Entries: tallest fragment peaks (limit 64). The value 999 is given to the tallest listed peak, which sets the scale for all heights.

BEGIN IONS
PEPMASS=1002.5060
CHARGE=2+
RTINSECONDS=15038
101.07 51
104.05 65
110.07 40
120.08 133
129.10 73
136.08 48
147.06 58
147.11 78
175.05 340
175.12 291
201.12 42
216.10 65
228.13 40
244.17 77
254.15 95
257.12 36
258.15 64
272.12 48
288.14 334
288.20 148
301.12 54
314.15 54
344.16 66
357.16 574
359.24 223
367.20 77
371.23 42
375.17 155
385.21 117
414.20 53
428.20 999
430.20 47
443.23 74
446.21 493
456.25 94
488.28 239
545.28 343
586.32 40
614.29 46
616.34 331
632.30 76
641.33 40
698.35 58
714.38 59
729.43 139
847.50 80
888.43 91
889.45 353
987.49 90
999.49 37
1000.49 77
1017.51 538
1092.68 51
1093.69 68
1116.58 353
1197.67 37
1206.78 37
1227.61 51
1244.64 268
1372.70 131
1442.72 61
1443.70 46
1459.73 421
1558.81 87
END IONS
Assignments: imm(Q) at 101.07 | imm(M) at 104.05 | a1 at 147.06 | b1 at 175.05 | y1 at 175.12 | LS internal at 201.12 | SQ internal at 216.10 | QV internal at 228.13 | QQ internal at 257.12 | SAV internal at 258.15 | b2 at 288.14 | y2 at 288.20 | SQQ internal at 344.16 | b3-H2O at 357.16 | y3 at 359.24 | LSAV internal at 371.23 | b3 at 375.17 | b4-H2O at 428.20 | VSQQ internal at 443.23 | b4 at 446.21 | y4 at 488.28 | b5 at 545.28 | b6-H2O at 614.29 | y5 at 616.34 | b6 at 632.30 | y6 at 729.43 | b8 at 888.43 | y7 at 889.45 | b9 at 987.49 | y8-NH3 at 1000.49 | y8 at 1017.51 | y9 at 1116.58 | y10-NH3 at 1227.61 | y10 at 1244.64 | y11 at 1372.70 | y12-NH3 at 1442.72 | y12 at 1459.73 | y13 at 1558.81
Suggested sequence: (+43.01)-MLSAVSQQVQC(+57.02)IQEALR [99%]
Mods: carbamylation on the N-terminus and carbamidomethylation on C11
Calculated mass: 2002.9928 Da
Backbone bonds with an ion: 16 of 16
Protein match: Cytoplasmic dynein 1 heavy chain 1 (DYNC1H1, Q14204)
Stretches of unproven order: none

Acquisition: Organism(s): Homo sapiens. Sample conditions: material: cell line; strain: KURAMOCHI. Cleavage enzyme: trypsin. The technique used to fragment the peptides was HCD.